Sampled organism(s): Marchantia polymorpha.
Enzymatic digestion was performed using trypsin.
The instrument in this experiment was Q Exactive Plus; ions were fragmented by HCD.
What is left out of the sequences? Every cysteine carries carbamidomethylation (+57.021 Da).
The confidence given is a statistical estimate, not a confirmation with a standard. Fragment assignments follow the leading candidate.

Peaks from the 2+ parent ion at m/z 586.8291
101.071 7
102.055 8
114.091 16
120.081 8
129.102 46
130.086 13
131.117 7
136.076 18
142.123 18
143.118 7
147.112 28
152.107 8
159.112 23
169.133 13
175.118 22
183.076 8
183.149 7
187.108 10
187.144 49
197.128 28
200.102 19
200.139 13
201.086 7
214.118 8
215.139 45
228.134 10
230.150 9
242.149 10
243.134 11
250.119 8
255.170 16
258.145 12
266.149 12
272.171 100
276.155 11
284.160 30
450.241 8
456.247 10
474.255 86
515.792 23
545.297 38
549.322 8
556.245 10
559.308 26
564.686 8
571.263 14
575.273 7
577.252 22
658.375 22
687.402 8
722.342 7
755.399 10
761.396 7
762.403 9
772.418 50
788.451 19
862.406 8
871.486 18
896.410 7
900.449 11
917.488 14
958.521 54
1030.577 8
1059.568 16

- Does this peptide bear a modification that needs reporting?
  Nope.

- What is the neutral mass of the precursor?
  The calculation (m/z − 1.00728) × 2 returns 1171.644 Da.

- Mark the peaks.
  y1 147.11; y2 276.16; y4 474.26; y5 545.30; y6 658.38; y7 772.42; y8 871.49; y9 958.52; y10 1059.57; b2 215.14; y1-H2O 129.10; y1-NH3 130.09; y2-H2O 258.15; y4-H2O 456.25; y7-NH3 755.40; b2-H2O 197.13; b3-H2O 284.16; a2 187.14; int. SV-CO 159.11; int. SV 187.11; int. NL-CO 200.14; int. VN 214.12; int. NL 228.13; E immonium 102.06

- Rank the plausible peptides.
  LTSVNLAPTEK, confident, 99%